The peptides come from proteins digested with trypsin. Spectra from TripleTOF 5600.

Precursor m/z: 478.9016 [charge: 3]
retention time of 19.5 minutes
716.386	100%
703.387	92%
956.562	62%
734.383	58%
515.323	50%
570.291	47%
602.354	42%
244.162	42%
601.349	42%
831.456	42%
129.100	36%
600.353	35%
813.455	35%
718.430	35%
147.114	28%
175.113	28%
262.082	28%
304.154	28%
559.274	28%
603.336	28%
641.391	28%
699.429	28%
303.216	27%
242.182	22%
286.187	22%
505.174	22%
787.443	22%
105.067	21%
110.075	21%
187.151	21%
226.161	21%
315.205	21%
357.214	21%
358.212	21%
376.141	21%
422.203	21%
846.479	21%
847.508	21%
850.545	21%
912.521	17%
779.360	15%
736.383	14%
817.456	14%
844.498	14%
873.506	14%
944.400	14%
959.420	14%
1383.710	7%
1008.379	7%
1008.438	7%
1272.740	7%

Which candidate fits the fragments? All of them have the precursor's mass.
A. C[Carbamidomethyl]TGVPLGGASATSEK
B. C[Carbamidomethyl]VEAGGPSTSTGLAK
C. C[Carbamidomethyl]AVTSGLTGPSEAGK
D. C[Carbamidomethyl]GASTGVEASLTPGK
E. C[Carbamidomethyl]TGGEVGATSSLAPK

Final answer: E, C[Carbamidomethyl]TGGEVGATSSLAPK.

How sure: 99%
Fragment annotation: y(1) 147.11, y(2) 244.16, b(2) 262.08, y(3) 315.21, b(5) 505.17, y(5) 515.32, y(6) 602.35, y(7) 703.39, y(9)-H2O 813.46, y(9) 831.46, y(10)-H2O 912.52